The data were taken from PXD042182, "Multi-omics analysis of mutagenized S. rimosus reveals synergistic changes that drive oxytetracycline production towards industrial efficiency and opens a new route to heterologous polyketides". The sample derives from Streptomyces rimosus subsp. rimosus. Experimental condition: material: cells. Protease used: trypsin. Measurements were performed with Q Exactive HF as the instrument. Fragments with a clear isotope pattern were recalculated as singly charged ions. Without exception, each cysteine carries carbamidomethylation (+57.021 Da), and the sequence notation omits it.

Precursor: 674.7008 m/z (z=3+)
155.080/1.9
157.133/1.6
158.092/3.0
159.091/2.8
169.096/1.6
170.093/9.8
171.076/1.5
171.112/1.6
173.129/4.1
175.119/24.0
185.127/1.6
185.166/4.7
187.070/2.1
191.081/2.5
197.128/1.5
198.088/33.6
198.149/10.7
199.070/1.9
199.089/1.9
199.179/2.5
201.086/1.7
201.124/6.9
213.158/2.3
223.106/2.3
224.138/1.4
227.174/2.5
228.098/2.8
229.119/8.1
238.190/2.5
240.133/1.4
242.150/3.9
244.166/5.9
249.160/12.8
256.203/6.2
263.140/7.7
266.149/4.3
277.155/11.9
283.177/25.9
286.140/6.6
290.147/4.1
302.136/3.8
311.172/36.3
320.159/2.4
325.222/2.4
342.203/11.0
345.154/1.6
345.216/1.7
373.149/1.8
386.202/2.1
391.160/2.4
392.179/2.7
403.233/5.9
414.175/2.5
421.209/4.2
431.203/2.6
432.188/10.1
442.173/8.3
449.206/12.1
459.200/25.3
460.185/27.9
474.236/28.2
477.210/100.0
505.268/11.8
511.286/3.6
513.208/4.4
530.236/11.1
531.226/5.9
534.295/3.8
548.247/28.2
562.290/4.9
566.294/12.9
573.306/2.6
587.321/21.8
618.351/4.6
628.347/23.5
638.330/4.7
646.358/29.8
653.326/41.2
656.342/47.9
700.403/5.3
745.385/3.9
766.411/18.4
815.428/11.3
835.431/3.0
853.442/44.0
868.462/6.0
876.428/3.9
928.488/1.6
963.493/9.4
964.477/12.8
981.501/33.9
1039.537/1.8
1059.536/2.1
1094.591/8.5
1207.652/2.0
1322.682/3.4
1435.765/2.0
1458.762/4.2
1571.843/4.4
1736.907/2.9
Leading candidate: (+26)-NGIYIIDLLQSLSYIDR (confidence 90%)
Error: -1.4 ppm; Intensity explained: 48%; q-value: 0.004; Organism: Streptomyces rimosus; Measured neutral mass: 2021.081 Da; Order taken from the database: N1-G2
Peak labels: 158.092: y1-NH3 | 170.093: a2 | 171.112: internal-GI | 173.129: internal-SL-CO | 175.119: y1 | 198.088: b2 | 199.089: b2 13C | 199.179: internal-II-CO | 201.124: internal-SL | 227.174: internal-II | 229.119: internal-ID | 242.150: internal-LQ | 249.160: internal-IY-CO | 277.155: internal-IY | 283.177: a3 | 290.147: y2 | 311.172: b3 | 342.203: internal-IID | 386.202: y3-NH3 | 403.233: y3 | 474.236: b4 | 505.268: internal-YIID | 566.294: y4 | 587.321: b5 | 653.326: y5 | 700.403: b6 | 766.411: y6 | 815.428: b7 | 835.431: y7-H2O | 853.442: y7 | 963.493: y8-H2O | 964.477: y8-NH3 | 981.501: y8 | 1094.591: y9